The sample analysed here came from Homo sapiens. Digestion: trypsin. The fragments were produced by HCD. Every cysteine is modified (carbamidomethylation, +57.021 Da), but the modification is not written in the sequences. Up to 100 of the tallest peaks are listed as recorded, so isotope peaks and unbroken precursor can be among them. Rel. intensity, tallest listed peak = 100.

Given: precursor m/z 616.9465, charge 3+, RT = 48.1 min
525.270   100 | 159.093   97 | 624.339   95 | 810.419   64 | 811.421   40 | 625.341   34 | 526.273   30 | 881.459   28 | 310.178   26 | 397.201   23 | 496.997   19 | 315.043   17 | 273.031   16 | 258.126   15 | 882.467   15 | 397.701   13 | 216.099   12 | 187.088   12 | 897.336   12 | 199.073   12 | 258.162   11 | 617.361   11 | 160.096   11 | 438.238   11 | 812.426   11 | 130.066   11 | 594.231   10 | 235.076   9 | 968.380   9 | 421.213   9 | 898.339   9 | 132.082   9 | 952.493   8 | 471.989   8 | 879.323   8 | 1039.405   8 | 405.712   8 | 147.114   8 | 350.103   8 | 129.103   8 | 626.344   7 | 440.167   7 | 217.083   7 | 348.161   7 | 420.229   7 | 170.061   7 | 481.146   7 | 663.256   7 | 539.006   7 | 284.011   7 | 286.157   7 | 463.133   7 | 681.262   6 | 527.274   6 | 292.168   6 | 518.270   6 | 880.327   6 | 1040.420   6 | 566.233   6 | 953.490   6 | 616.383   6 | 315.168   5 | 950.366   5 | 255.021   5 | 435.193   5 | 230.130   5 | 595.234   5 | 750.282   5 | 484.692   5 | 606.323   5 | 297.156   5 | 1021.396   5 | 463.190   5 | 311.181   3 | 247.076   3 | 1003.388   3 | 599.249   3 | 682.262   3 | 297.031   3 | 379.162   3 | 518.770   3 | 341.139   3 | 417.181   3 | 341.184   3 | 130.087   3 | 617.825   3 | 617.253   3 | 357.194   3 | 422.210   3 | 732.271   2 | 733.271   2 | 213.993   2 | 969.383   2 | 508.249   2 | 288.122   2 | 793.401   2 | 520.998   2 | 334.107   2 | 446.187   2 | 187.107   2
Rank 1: MDSM[Oxidation]LSSEAAWVSQYK (0.75) or M[Oxidation]DSMLSSEAAWVSQYK (0.25)
The fragments leave the site open.
Interpreted peaks for the first candidate: y1 +K 147.114 | y2 +Y 310.178 | y3 +Q 438.238 | y4 +S 525.270 | y5 +V 624.339 | y6 +W 810.419 | y6^2+ 405.712 | y7 +A 881.459 | y8 +A 952.493 | b2 +MD 247.076 | b3 +S 334.107 | b4 +M[Oxidation] 481.146 | b5 +L 594.231 | b6 +S 681.262 | b8 +SE 897.336 | b9 +A 968.380 | b10 +A 1039.405 | y1-H2O 129.103 | y1-NH3 130.087 | y2-H2O 292.168 | y3-H2O 420.229 | y3-NH3 421.213 | y4-NH3 508.249 | y5-H2O 606.323 | y6-NH3 793.401 | y6-NH3^2+ 397.201 | b4-H2O 463.133 | b6-H2O 663.256 | b7-H2O 750.282 | b8-H2O 879.323 | b9-H2O 950.366 | b10-H2O 1021.396 | a5 566.233 | VS internal 187.107 | SE-H2O internal 199.073 | SQ internal 216.099 | SE internal 217.083 | AW-CO internal 230.130 | SM[Oxidation] internal 235.076 | AW internal 258.126 | WV-CO internal 258.162 | WV internal 286.157 | SEA internal 288.122 | VSQ-H2O internal 297.156 | VSQ internal 315.168 | SM[Oxidation]L internal 348.161 | DSM[Oxidation] internal 350.103 | AWV internal 357.194 | SQY internal 379.162 | SM[Oxidation]LS internal 435.193 | DSM[Oxidation]L internal 463.190 | immonium W 159.093 | immonium W iso1 160.096 | y2 iso1 311.181 | y6-NH3^2+ iso1 397.701 | y4 iso1 526.273 | y4 iso2 527.274 | b5 iso1 595.234 | y5 iso1 625.341 | y5 iso2 626.344 | b6 iso1 682.262 | y6 iso1 811.421 | y6 iso2 812.426 | b8-H2O iso1 880.327 | y7 iso1 882.467 | b8 iso1 898.339 | y8 iso1 953.490 | b9 iso1 969.383